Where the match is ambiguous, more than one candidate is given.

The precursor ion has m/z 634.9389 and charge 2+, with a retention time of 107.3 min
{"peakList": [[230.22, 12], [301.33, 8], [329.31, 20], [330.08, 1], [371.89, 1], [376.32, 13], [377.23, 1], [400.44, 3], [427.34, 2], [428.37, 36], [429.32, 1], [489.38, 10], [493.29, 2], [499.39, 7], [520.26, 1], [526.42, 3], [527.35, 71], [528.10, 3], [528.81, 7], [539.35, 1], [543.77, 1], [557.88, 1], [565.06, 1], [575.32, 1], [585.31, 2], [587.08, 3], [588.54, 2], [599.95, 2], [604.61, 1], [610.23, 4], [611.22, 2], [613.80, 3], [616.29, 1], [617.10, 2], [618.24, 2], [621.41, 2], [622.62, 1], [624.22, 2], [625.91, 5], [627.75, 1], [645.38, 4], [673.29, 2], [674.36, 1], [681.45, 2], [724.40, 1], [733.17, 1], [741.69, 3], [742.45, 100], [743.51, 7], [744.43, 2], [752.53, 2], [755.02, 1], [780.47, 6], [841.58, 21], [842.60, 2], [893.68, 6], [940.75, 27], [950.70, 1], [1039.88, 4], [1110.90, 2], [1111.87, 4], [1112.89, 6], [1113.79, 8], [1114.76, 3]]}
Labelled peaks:
y5	742.45
b3	527.35
b2	428.37
y7	940.75
y6	841.58
b1	329.31
y1	376.32
y2	489.38
a1	301.33
y5 13C	743.51
a3	499.39
b7	893.68
b6	780.47
precursor-H2O 2+	625.91
y4	645.38
a2	400.44
y3	588.54
y6 13C	842.60
y1 13C	377.23
b2 13C	429.32
Peptide: (tmt)-VVVPGVLK(tmt)
Conf.: very high
Modifications: a TMT 6/10/11-plex tag on the N-terminus and a TMT 6/10/11-plex tag on K8; Error: -0.1 ppm; Bond coverage: 7 of 7; Observed mass: 1267.863 Da; Order taken from the database: none

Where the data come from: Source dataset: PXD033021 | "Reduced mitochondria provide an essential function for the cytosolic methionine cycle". The sample comes from Paratrimastix pyriformis. Experimental condition: material: cells; tmt channels: differential centrifugation subcellular fractions (LOPIT). Digestion: trypsin. Acquired on Orbitrap Fusion with CID. MS2 resolution: low (0.5 m/z tolerance).